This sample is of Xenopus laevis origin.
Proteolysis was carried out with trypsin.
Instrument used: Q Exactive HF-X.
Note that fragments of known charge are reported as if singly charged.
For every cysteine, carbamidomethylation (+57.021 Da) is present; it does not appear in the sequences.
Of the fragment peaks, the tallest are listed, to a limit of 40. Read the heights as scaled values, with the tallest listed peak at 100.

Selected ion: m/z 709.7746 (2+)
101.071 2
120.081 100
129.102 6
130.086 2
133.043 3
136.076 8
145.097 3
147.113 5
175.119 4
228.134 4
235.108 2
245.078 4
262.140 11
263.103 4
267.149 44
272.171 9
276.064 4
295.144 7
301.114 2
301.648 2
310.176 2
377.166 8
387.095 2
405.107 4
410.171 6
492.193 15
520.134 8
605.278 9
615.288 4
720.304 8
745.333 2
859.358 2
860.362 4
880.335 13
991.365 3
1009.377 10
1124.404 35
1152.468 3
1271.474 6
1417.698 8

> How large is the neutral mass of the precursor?
With 1.00728 as the proton mass, (m/z − 1.00728) × 2 = 1417.535 Da.

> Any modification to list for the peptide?
None.

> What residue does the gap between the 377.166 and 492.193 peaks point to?
A gap of 115.027 fits aspartate (D), residue mass 115.027.

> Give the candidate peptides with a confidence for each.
{"FFDECDIDDDK": "99%"}

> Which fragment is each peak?
imm. F 120.081 | y1-H2O 129.102 | y1-NH3 130.086 | imm. C(cam) 133.043 | y1 147.113 | internal FD-CO 235.108 | internal DE 245.078 | y2 262.140 | internal FD 263.103 | a2 267.149 | internal CD 276.064 | b2 295.144 | y3 377.166 | internal DEC-H2O 387.095 | internal DEC 405.107 | b3 410.171 | y4 492.193 | internal DECD 520.134 | y5 605.278 | y6 720.304 | y7 880.335 | y8-H2O 991.365 | y8 1009.377 | y9 1124.404 | y10 1271.474

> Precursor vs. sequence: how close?
The error is +0.2 ppm, given a calculated m/z of 709.7745.

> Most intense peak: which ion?
The ion at m/z 120.081 is imm. F, corresponding to the immonium ion of phenylalanine.

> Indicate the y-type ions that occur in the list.
y1, y2, y3, y4, y5, y6, y7, y8, y9 and y10.